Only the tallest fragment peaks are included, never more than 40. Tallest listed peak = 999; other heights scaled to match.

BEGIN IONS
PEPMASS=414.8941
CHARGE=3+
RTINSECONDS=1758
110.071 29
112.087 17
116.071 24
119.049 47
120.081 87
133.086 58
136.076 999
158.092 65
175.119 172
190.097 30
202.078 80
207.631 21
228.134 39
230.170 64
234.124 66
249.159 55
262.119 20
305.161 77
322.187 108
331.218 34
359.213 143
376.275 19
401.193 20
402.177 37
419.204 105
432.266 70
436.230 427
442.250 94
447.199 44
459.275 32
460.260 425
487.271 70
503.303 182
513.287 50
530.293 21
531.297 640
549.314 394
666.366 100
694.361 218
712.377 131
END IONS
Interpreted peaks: 112.087: Imm-R-NH3, 120.081: Imm-F, 136.076: Imm-Y, 158.092: y1-NH3, 175.119: y1, 228.134: internal LN, 230.170: intact tag, 234.124: internal NF-CO, 262.119: internal NF, 305.161: y2-NH3, 322.187: y2, 331.218: a1, 359.213: b1, 419.204: y3-NH3, 432.266: a2, 436.230: y3, 442.250: b2-H2O, 460.260: b2, 503.303: a3, 513.287: b3-H2O, 531.297: b3, 549.314: y4, 666.366: a4, 694.361: b4, 712.377: y5
Leading candidate: [+229.1629]-ETAYLNFR [99%]
Elemental formula: C54[13C]4H88N13[15N]O16
Calculated mass: 1241.6607 Da
Matched intensity: 89%
Backbone bonds with an ion: 7 of 7
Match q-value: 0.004
Cleavage: one end was not made by the enzyme
Order not fixed by the main ion series: none

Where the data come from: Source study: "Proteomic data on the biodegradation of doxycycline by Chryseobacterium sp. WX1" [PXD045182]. Derived from Chryseobacterium sp. P567. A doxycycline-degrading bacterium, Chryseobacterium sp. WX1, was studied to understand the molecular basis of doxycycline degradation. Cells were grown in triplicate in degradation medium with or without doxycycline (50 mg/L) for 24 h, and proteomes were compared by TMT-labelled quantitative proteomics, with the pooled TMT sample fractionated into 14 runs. Sample details: strain: WX1; material: cells; time: 24 h; medium: doxycycline degradation medium. The enzyme used for digestion was trypsin. Tandem mass spectra were obtained on Orbitrap Exploris 480 by means of HCD fragmentation.